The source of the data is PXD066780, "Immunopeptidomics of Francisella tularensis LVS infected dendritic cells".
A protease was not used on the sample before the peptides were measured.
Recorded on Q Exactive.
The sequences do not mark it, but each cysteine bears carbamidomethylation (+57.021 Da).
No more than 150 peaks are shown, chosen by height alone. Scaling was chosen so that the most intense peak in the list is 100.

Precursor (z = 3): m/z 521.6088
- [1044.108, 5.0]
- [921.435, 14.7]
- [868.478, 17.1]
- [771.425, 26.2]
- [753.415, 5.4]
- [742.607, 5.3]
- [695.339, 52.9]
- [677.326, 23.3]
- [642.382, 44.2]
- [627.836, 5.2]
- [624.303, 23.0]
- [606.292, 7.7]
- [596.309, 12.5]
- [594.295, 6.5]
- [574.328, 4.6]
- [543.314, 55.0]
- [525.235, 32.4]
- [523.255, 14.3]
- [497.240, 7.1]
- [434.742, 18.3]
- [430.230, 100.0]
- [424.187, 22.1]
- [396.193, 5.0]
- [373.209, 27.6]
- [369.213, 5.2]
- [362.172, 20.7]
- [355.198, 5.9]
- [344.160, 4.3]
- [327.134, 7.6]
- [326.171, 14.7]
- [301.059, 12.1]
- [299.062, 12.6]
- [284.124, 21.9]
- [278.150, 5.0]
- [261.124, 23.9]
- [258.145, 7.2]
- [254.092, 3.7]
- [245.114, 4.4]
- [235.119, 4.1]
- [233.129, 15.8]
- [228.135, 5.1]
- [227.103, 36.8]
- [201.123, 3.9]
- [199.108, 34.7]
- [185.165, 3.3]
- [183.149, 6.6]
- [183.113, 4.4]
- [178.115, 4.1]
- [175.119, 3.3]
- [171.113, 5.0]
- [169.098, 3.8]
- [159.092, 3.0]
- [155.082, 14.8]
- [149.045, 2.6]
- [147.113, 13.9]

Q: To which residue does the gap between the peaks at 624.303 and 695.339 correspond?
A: The difference is 71.036, which corresponds to alanine (A), residue mass 71.037.

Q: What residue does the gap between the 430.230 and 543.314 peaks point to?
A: Gap of 113.084 observed, consistent with residue mass 113.084 for leucine or isoleucine (L/I).

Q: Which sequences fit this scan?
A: TPYYVAPEVLGPEK, probability 99%

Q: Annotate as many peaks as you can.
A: 430.230 y4 | 543.314 y5 | 695.339 b6 | 642.382 y6 | 227.103 internal PE | 199.108 b2 | 525.235 b4 | 373.209 y3 | 771.425 y7 | 261.124 internal PY | 677.326 b6-18 | 624.303 b5 | 424.187 internal PYY | 284.124 internal GPE | 362.172 b3 | 434.742 y8^2 | 868.478 y8 | 233.129 internal PY-28 | 155.082 internal GP | 921.435 b8 | 326.171 internal PEV | 523.255 internal PYYV | 147.113 y1 | 596.309 a5 | 606.292 b5-18 | 327.134 internal YY | 258.145 y2-18 | 497.240 a4 | 594.295 internal PYYVA | 355.198 y3-18 | 753.415 y7-18 | 171.113 a2 | 344.160 b3-18 | 169.098 internal AP

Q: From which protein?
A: MAP kinase-activated protein kinase 2 (Mapkapk2, P49138, Mus musculus), residues 212 to 225; the same sequence is also encoded elsewhere (other genes: 1).

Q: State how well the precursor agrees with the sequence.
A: The expected m/z is 521.6082, making the error +1.1 ppm.